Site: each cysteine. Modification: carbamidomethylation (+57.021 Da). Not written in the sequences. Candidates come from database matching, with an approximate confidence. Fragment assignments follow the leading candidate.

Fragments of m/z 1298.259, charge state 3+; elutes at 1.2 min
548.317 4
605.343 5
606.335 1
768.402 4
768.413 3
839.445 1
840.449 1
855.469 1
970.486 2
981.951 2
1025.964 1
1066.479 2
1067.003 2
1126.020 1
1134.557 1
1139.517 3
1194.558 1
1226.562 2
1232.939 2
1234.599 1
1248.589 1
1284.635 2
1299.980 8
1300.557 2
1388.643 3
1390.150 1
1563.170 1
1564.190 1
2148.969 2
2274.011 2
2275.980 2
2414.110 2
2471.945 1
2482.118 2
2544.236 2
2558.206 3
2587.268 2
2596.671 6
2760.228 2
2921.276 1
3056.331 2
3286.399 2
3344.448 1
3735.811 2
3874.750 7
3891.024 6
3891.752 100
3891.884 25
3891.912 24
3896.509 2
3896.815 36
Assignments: [(548.317, "y4"), (605.343, "y5"), (768.402, "y6"), (839.445, "y7"), (970.486, "y8"), (981.951, "b17^2"), (1139.517, "b20^2"), (1194.558, "y21^2"), (1248.589, "y10"), (1563.170, "b27^2"), (2148.969, "b19"), (2482.118, "b22"), (2558.206, "y23"), (2760.228, "b24")]
Possible identities:
* YHYYEYTTDVGLISEGASVEGFYN[Deamidated]YMAYGPIYR (0.85)
Mods: deamidation on N24; Explained intensity: 11%; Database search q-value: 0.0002; Measured neutral mass: 3891.755 Da

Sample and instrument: Organism: Chryseobacterium nematophagum. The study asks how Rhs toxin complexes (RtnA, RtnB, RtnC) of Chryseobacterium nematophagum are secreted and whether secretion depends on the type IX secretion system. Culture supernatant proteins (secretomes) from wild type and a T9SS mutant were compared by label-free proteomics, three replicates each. Experimental condition: material: culture supernatant (secreted proteins); time: overnight culture; extract: TCA precipitation. Cleavage enzyme: trypsin. For these measurements the instrument was timsTOF HT.